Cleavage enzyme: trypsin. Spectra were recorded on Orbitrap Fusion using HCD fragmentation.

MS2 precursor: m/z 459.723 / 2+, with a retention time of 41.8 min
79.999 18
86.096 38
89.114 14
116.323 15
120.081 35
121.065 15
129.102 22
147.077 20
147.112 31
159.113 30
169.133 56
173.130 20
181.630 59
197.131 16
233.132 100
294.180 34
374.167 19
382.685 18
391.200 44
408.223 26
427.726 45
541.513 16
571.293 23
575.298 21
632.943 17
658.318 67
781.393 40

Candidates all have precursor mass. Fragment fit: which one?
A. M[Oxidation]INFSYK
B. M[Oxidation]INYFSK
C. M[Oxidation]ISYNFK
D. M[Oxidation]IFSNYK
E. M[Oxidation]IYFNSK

Result: C, M[Oxidation]ISYNFK.

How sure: near certain, 99%
Fragment matches: 233.132 a(2), 658.318 y(5), 427.726 p-CH4SO^2, 391.200 y(3)-NH3, 86.096 immonium L/I, 120.081 immonium F, 294.180 y(2), 147.112 y(1), 408.223 y(3), 129.102 y(1)-H2O